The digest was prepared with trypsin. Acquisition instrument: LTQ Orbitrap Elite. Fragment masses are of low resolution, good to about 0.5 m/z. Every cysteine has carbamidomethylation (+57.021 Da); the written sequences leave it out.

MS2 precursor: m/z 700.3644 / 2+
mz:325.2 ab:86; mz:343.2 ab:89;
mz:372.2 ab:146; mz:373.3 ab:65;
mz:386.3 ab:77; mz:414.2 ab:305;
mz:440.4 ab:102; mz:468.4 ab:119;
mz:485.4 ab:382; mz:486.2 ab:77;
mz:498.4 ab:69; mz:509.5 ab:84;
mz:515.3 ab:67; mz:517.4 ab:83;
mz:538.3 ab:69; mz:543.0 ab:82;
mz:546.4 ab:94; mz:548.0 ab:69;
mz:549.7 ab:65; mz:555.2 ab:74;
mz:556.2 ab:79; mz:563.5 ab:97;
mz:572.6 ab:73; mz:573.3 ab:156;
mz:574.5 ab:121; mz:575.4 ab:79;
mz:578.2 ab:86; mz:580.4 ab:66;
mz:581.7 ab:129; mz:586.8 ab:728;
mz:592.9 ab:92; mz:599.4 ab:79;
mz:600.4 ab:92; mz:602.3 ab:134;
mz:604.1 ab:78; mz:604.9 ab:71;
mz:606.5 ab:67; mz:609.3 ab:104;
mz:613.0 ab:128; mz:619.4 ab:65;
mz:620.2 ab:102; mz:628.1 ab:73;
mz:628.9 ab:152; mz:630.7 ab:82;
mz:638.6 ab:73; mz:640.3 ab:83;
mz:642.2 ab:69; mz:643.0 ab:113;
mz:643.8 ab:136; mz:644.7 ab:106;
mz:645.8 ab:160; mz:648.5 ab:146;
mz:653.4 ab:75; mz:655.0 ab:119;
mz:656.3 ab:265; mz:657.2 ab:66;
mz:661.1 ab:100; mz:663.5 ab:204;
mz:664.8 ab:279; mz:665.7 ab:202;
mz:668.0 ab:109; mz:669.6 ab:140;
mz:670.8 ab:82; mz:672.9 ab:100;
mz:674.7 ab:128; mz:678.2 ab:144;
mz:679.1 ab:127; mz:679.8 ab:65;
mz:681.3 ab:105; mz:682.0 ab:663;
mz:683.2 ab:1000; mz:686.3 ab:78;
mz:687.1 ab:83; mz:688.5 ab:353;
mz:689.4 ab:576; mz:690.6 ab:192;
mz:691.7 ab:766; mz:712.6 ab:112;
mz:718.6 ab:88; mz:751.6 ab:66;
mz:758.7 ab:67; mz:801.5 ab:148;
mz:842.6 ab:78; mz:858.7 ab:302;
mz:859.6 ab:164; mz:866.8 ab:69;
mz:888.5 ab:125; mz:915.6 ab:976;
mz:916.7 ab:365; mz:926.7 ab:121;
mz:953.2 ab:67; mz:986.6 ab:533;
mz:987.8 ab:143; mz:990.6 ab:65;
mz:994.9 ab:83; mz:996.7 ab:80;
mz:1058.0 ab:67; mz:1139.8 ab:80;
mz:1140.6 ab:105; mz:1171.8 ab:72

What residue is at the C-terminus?
Lysine, symbol K.

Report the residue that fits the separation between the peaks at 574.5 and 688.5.
The gap comes to 114.0. The residue that fits is asparagine (N), residue mass 114.0.

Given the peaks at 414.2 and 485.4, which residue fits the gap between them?
gap=71.2; residue=alanine (A); residue mass=71.0

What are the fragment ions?
517.4 (y4) | 574.5 (y5) | 688.5 (y6) | 801.5 (y7) | 858.7 (y8) | 915.6 (y9) | 986.6 (y10) | 1171.8 (y12) | 586.8 (y12 2+) | 643.0 (y13 2+) | 343.2 (b3) | 414.2 (b4) | 485.4 (b5) | 599.4 (b7) | 712.6 (b8) | 1140.6 (b12) | 325.2 (b3-H2O) | 468.4 (b5-NH3) | 386.3 (a4) | 691.7 (precursor-H2O 2+) | 859.6 (y8 13C) | 916.7 (y9 13C) | 987.8 (y10 13C)

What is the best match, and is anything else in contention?
DINAAGGINGEQIK 0.99